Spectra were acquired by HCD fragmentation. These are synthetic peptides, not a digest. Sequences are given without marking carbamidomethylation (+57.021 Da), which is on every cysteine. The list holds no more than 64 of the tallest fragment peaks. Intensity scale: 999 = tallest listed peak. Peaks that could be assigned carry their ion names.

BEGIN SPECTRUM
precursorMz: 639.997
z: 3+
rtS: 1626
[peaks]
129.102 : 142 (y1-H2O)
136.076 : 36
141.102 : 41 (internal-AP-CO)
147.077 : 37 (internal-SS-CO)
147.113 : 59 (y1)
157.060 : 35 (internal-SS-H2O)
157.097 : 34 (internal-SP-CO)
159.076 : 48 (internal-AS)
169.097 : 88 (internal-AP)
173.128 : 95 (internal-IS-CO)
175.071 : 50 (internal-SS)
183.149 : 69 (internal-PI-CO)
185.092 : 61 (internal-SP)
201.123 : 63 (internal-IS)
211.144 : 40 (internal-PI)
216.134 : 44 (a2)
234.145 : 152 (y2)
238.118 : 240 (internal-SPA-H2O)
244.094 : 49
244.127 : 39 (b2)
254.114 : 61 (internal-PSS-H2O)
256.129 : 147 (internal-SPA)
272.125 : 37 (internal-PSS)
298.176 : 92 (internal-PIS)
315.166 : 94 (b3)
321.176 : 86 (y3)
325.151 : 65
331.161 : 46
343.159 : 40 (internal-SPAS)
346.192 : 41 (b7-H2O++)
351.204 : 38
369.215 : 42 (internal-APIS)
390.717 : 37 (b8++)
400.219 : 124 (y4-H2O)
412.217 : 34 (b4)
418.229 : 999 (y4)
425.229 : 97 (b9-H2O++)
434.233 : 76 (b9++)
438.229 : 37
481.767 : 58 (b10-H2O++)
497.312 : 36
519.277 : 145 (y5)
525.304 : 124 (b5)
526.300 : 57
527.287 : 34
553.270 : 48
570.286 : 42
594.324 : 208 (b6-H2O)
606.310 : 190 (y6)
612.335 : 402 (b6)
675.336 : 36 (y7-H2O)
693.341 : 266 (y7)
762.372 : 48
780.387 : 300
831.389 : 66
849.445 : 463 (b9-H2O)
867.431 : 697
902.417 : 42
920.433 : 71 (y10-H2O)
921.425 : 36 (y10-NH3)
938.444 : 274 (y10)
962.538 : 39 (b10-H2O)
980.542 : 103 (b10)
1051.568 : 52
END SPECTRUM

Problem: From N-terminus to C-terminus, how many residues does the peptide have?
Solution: It has 20 residues.

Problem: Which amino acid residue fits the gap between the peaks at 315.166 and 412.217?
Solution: The gap equals 97.051 and corresponds to proline (P), which has a residue mass of 97.053.

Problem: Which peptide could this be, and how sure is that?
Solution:
  KDAPISPASIASSSSTPSSK (prob. 99%)

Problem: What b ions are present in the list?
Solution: b2, b3, b4, b5, b6, b8, b9 and b10.

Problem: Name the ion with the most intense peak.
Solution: m/z: 418.229 | Ion: y4 | Description: the last 4 residues (PSSK), charge 1+

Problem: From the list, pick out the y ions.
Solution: y1, y2, y3, y4, y5, y6, y7 and y10.